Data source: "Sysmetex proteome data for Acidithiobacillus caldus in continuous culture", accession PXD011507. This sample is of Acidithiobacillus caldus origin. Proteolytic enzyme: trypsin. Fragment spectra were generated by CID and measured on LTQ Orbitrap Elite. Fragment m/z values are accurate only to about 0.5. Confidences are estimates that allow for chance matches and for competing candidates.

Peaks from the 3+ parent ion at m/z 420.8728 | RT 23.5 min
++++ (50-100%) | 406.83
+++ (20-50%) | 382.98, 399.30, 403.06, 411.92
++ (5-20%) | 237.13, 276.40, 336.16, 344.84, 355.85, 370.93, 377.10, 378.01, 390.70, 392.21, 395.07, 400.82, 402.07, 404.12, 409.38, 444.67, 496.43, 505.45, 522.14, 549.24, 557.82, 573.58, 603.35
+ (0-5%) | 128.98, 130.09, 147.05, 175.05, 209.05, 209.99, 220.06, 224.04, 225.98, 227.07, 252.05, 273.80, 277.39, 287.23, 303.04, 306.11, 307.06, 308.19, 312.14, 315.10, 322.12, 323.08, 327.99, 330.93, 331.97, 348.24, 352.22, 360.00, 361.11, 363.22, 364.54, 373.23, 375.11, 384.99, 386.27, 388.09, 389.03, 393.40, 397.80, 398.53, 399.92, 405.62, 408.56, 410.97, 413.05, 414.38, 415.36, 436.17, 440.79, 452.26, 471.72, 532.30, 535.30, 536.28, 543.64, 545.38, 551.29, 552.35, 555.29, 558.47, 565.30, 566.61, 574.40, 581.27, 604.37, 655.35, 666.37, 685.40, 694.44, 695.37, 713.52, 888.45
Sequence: [Carbamyl]-AHEGLHEAPEK (strong)
PTMs: carbamylation on the N-terminus | Chemical formula: C53H81N17O19 | Theoretical neutral mass: 1259.5895 Da | Precursor error: +5.6 ppm | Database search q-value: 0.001 | Protein match: Ferritin (BAE27_15605, A0A1E7Z0V5) | Location: 2-12
Annotated peaks: b6 2+ at 344.84; y10 3+ at 382.98; b7 2+ at 409.38; y7 2+ at 411.92; y4 or b8 2+ at 444.67; y9-H2O 2+ at 496.43; y9 2+ at 505.45; b10 2+ at 557.82; y5 at 573.58; y5 isotope at 574.40